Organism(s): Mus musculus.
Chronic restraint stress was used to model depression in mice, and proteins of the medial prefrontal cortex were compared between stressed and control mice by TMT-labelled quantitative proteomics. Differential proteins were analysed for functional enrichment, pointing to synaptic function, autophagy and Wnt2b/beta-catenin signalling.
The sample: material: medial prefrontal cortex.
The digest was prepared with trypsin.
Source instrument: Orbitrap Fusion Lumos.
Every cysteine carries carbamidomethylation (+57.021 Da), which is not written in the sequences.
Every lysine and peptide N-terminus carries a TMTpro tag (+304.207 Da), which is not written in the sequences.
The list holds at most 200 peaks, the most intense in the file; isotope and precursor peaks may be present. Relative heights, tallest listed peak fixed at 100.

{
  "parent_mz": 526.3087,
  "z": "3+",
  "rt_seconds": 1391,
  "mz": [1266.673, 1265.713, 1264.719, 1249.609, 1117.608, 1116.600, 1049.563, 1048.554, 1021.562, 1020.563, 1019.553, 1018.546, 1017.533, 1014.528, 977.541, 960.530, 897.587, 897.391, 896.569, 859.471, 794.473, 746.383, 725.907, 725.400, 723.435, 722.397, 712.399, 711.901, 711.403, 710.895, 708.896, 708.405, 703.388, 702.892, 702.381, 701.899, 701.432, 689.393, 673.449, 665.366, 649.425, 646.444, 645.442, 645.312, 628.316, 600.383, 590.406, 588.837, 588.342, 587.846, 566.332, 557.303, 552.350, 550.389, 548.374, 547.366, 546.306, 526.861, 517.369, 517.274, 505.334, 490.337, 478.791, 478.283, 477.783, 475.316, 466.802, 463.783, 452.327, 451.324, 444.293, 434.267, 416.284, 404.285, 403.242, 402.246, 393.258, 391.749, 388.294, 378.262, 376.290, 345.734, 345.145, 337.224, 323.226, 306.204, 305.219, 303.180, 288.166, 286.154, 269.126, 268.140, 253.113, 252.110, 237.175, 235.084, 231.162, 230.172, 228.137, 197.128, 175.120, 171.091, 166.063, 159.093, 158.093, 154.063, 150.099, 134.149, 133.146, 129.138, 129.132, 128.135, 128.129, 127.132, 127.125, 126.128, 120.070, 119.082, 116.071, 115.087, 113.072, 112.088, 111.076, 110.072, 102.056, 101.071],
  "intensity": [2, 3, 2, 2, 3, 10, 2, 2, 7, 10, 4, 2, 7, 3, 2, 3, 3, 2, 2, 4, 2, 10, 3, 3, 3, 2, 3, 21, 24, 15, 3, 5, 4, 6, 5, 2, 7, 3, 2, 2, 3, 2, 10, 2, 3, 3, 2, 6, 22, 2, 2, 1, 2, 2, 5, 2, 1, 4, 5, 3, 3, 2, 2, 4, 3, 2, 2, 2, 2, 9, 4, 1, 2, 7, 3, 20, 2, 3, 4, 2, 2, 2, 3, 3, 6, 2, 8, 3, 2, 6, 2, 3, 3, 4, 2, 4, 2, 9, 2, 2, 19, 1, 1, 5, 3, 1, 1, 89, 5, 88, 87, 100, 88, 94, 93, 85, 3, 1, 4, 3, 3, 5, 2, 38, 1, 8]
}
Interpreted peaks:
101.071 → immonium Q
112.088 → immonium R-NH3
126.128 → tag reporter
127.125 → tag reporter
127.132 → tag reporter
128.129 → tag reporter
128.135 → tag reporter
129.132 → tag reporter
129.138 → tag reporter
133.146 → tag reporter
134.149 → tag reporter
158.093 → y1-NH3+
175.120 → y1+
231.162 → b1++
286.154 → y2-NH3+
303.180 → y2+
402.246 → y3+
466.802 → b6++
517.274 → y4+
588.342 → b8++
600.383 → b3-NH3+
628.316 → y5-NH3+
701.432 → b4-NH3+
701.899 → b10++
746.383 → y6+
859.471 → y7+
960.530 → y8+
1017.533 → y9+
1116.600 → y10+
1117.608 → y10+ M+1
Proposed peptide: RVGTLTQDVQR
Reliability: secure
Theoretical neutral mass: 1575.9017 Da
Precursor mass error: +1.6 ppm
Cleavages seen: 10 of 10
Protein match: Gamma-aminobutyric acid type B receptor subunit 2 (Gabbr2, Q80T41)
Location: 196-206
Protein's organism: Mus musculus
Measured neutral mass: 1575.904 Da
Order not shown by the fragments: none